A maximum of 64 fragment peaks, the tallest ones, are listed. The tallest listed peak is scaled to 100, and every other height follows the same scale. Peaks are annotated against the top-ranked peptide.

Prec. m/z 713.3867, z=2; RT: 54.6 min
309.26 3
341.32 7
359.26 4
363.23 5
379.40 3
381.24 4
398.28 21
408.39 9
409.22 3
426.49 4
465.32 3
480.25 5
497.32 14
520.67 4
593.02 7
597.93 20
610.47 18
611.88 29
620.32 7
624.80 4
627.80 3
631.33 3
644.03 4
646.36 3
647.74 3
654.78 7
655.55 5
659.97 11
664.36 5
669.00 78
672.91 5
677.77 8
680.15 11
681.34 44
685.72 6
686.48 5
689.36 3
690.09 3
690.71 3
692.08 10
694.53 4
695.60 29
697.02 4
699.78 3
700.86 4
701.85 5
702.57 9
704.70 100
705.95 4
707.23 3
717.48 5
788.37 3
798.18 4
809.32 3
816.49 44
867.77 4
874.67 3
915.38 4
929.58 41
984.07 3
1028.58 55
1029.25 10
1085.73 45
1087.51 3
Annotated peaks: y3 +HNA (341.32); y4 +G (398.28); y5 +V (497.32); y6 +I (610.47); b5 (646.36); b6 +A (717.48); b7 +V (816.49); b8 +I (929.58); b9 +V (1028.58); b10 +G (1085.73); b11^2+ +H (611.88); b12^2+ +N (669.00); y4-17 (381.24); y5-17 (480.25); b12-18^2+ (659.97); prec-18^2+ (704.70)
Possible peptides: {"(+229.16)-ASGNSAVIVGHNA": "near certain, 99%"}
Chemical formula: C57[13C]4H101N18[15N]O20
Monoisotopic mass: 1424.7575 Da
Mass error: +1.0 ppm
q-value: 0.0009
Residues whose order the peaks leave open: A1-S5

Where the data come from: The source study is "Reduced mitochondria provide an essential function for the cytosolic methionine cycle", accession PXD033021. Origin (species): Paratrimastix pyriformis. Conditions of this sample: material: cells; tmt channels: differential centrifugation subcellular fractions (LOPIT). The proteins were cleaved with trypsin. The fragmentation method was CID, and the measurements were made on Orbitrap Fusion. MS2 resolution: low (0.5 m/z tolerance).